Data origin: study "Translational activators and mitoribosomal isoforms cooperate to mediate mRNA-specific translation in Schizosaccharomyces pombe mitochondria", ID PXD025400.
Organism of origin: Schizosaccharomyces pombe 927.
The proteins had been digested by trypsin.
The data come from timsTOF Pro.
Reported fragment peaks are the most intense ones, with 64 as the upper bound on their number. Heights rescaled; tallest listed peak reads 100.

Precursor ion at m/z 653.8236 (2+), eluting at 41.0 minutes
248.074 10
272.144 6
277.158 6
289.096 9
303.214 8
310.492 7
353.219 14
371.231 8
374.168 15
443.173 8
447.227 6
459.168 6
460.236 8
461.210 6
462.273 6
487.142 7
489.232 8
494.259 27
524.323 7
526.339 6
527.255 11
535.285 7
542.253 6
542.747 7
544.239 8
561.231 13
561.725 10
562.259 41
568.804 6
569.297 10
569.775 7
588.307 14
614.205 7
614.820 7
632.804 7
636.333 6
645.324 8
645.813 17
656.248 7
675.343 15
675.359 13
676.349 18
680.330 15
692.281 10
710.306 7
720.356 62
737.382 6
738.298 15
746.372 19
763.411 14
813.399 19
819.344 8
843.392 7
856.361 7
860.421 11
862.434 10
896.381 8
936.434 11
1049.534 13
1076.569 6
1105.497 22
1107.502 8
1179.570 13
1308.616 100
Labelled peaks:
  353.22 b3-H2O
  371.23 b3
  494.26 y4
  569.30 b5-H2O
  645.32 p-NH3^2
  720.36 y6
  813.40 b7
  936.43 y8
  1049.53 y9
ID: KEITDPEFAEK, probable
Mods: none | Elemental formula: C58H91N13O21 | Calculated mass: 1305.6452 Da | Precursor mass error: -9.6 ppm | Explained intensity: 21% | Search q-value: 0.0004 | Source protein: Uncharacterized oxidoreductase pbr1 (pbr1, O13822) | Position in protein: 340-350 | Species: Schizosaccharomyces pombe